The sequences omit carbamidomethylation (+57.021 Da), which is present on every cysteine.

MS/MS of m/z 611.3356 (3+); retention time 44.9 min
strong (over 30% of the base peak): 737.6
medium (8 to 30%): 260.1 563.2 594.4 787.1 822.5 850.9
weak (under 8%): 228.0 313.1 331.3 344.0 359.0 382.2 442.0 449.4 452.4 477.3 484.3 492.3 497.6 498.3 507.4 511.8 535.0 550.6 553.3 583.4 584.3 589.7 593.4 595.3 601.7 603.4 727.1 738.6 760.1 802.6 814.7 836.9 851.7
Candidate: MGAVPPYTITLSHIFGK (confidence 90%)
PTMs: none
Elemental formula: C86H134N20O22S
Error: +8.0 ppm
Bond coverage: 5 of 16
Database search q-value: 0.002
Protein: RNA-binding protein involved in heterochromatin assembly dri1 (dri1, O13801)
Observed mass: 1830.985 Da
Assigned peaks: 260.1 b3 | 359.0 b4 | 553.3 b6 | 583.4 y5-H2O | 584.3 y5-NH3 | 737.6 y13 2+ | 787.1 y14 2+ | 822.5 y15 2+ | 850.9 y16 2+

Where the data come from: Digestion of the proteins employed trypsin. The spectra come from LTQ Orbitrap, and fragmentation was by CID. Fragments were measured at unit resolution, so match them within 0.5 m/z.